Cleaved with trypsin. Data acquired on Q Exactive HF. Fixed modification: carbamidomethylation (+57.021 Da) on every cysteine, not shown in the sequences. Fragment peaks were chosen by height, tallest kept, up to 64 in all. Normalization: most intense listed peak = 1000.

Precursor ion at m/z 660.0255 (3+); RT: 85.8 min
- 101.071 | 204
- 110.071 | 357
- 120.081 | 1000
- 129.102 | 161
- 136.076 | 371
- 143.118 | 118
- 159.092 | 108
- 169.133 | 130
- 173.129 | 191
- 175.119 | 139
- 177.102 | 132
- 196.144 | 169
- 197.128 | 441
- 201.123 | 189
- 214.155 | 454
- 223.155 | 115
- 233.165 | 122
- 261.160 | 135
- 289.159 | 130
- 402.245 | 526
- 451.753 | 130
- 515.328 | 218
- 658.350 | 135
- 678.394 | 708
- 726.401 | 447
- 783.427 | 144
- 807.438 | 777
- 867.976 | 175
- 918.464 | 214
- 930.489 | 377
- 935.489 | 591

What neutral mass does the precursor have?
Subtract 1.00728 from the m/z and multiply the result by 3: 1977.055 Da.

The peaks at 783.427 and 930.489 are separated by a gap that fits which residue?
They sit 147.062 apart, and that matches phenylalanine (F) (residue mass 147.068).

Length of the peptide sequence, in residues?
16 residues.

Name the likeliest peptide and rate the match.
LPDKTVEFLQEYIINR
Certainty: 0.99

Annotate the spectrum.
101.071 = Q immonium; 120.081 = F immonium; 136.076 = Y immonium; 173.129 = int(TV-CO); 175.119 = y1; 201.123 = int(TV); 233.165 = int(FL-CO); 261.160 = int(FL); 289.159 = y2; 402.245 = y3; 515.328 = y4; 678.394 = y5; 783.427 = b7; 807.438 = y6; 918.464 = y7-NH3; 930.489 = b8; 935.489 = y7

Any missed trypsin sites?
Missed sites: 1, after K4.

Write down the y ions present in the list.
y1, y2, y3, y4, y5, y6 and y7.

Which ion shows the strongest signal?
The ion F immonium gives the peak at m/z 120.081; it corresponds to the immonium ion of phenylalanine.